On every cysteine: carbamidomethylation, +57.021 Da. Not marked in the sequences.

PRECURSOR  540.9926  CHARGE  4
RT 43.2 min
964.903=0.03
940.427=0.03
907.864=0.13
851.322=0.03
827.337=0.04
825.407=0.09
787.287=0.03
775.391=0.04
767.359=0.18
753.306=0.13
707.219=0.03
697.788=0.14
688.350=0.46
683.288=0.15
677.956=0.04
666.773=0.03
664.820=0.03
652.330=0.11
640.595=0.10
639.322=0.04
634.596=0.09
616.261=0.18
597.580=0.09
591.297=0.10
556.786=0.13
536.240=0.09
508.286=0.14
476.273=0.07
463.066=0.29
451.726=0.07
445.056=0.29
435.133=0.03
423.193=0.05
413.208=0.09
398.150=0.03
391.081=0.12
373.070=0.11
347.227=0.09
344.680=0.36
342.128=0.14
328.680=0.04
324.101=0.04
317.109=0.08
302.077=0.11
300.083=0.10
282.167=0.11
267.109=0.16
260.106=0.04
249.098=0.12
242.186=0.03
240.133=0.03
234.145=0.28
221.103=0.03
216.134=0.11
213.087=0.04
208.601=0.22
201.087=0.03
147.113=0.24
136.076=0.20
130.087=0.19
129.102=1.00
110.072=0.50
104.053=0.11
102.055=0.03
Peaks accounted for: 147.113 is y1; 234.145 is y2; 347.227 is y3; 476.273 is y4; 591.297 is y5; 688.350 is y6; 344.680 is y6++; 825.407 is y7; 413.208 is y7++; 940.427 is y8; 536.240 is y9++; 616.261 is y10++; 697.788 is y11++; 827.337 is y13++; 597.580 is y14+++; 640.595 is y15+++; 683.288 is y16+++; 242.186 is b2; 508.286 is b4; 639.322 is b5; 907.864 is b14++; 129.102 is y1-H2O; 130.087 is y1-NH3; 216.134 is y2-H2O; 753.306 is y12-NH3++; 213.087 is internal PD; 249.098 is internal EH-H2O; 260.106 is internal MQ; 267.109 is internal EH; 324.101 is internal YC; 342.128 is internal PDE; 398.150 is internal EHM; 102.055 is imm. E; 104.053 is imm. M; 110.072 is imm. H; 136.076 is imm. Y
Peptide matches: {"LKEHMQYCMDHPDEISK": "almost certain, 99%"}
Modifications: only the fixed ones; Theoretical neutral mass: 2159.9438 Da; Precursor mass error: -1.2 ppm; Explained intensity: 70%; Measured neutral mass: 2159.941 Da; Residues whose order the peaks leave open: none

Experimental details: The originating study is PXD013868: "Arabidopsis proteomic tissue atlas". Origin (species): Arabidopsis thaliana. Tissues homogenized, trypsin digested; full proteome fractionated by hydrophilic strong anion exchange (24 fractions), phosphopeptides IMAC-enriched and basic RP fractionated; native SEC (Superose 6, 80 fractions); DDA on Q Exactive HF. Recorded for this sample: strain: Columbia-0; genotype: wild type. Proteins were proteolysed with trypsin. MS2 spectra: HCD, acquired on Q Exactive HF.